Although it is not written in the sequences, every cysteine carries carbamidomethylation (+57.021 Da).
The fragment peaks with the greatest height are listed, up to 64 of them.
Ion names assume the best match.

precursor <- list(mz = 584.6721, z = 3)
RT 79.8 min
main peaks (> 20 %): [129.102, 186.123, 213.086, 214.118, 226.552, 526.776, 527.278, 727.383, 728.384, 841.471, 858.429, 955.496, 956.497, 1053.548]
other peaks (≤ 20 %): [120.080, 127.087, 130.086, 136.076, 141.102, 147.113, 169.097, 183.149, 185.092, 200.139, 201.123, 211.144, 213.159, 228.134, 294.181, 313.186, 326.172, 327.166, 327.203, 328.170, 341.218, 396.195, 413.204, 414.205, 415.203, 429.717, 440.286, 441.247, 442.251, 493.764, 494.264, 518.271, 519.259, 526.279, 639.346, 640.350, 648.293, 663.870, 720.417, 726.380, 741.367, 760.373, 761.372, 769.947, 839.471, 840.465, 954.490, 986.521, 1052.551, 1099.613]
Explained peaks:
- 519.259: y4
- 648.293: y5
- 761.372: y6
- 858.429: y7
- 429.717: y7++
- 986.521: y8
- 493.764: y8++
- 1099.613: y9
- 663.870: y11++
- 720.417: y12++
- 769.947: y13++
- 214.118: b2
- 313.186: b3
- 186.123: a2
- 327.203: internal VLN
- 341.218: internal LNL
- 440.286: internal VLNL
Sequences that fit:
1) NVVLNLLKPIEENTR	99%
Modifications: none
Chemical formula: C77H134N22O24
Theoretical neutral mass: 1750.9941 Da
Intensity explained: 25%
Cleavages seen: 9 of 14
Source protein: Haloacid dehalogenase superfamily enzyme, subfamily IA (Ferpe_0148, H9U9V8)

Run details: The sample was sourced from Fervidobacterium pennivorans DSM 9078. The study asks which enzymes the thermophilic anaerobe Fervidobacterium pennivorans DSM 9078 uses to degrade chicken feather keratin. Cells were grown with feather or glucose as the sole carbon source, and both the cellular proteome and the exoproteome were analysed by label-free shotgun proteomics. Sample conditions: strain: DSM 9078; genome: CP003260. Peptides were generated by digestion with trypsin. Measurements were performed with Orbitrap Exploris 480 as the instrument.